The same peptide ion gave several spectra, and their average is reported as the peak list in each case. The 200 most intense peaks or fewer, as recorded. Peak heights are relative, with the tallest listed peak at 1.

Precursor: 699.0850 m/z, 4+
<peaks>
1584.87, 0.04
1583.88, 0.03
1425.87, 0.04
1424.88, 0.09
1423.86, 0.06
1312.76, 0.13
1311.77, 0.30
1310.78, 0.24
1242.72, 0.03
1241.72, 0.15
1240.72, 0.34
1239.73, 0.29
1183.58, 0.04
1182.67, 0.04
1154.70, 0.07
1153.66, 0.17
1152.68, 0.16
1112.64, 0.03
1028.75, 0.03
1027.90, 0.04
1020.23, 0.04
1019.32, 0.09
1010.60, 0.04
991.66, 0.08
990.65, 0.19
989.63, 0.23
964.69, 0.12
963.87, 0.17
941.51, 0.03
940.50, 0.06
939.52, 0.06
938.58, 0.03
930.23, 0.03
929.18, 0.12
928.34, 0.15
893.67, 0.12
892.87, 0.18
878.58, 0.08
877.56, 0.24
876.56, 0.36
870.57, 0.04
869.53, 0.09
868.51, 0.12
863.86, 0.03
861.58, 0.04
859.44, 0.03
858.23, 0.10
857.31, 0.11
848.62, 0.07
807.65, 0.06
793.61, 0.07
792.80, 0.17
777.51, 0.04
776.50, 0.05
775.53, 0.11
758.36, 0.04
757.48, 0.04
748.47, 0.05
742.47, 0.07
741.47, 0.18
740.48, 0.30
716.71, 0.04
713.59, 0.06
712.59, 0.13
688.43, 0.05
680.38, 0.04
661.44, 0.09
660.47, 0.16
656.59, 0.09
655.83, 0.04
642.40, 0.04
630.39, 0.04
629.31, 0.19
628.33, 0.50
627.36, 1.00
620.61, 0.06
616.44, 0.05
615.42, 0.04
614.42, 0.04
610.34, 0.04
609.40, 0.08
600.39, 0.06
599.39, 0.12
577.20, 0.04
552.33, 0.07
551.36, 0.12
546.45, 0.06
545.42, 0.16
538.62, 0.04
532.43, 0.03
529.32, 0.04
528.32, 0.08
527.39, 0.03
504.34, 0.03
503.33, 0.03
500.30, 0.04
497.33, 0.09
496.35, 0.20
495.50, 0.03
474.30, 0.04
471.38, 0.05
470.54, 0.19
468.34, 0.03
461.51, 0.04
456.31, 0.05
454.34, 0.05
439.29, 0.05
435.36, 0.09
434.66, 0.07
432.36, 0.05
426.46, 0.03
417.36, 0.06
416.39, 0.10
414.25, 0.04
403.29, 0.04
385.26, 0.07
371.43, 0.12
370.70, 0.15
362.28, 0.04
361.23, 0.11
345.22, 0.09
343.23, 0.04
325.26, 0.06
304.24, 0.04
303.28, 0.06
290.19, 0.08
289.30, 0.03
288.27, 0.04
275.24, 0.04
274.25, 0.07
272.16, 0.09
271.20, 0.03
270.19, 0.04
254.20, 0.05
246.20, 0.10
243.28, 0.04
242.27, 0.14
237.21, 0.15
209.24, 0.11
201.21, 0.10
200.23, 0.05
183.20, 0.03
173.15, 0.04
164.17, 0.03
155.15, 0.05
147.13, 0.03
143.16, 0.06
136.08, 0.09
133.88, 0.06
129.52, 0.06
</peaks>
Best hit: HVSDGMLQAAAEC[Carbamidomethyl]LASYITDDEIRK (99%)
Mods: carbamidomethylation on C13
Formula: C117H189N33O42S2
Calculated mass: 2792.3109 Da
Cleavages seen: 22 of 24
Marked peaks:
147.13 → y1
303.28 → y2
416.39 → y3
545.42 → y4
660.47 → y5
775.53 → y6
876.56 → y7
989.63 → y8
1152.68 → y9
1239.73 → y10
1310.78 → y11
1423.86 → y12
712.59 → y12++
1583.88 → y13
792.80 → y13++
857.31 → y14++
892.87 → y15++
928.34 → y16++
963.87 → y17++
237.21 → b2
439.29 → b4
496.35 → b5
627.36 → b6
740.48 → b7
370.70 → b7++
868.51 → b8
939.52 → b9
470.54 → b9++
1010.60 → b10
527.39 → y4-H2O
757.48 → y6-H2O
209.24 → a2
599.39 → a6
136.08 → imm. Y
497.33 → b5 isotope
546.45 → y4 isotope
628.33 → b6 isotope
661.44 → y5 isotope
741.47 → b7 isotope
776.50 → y6 isotope
877.56 → y7 isotope

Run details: Taxon: Zea mays. Fragmented using HCD. The fragment scans are low resolution (about ±0.5 m/z).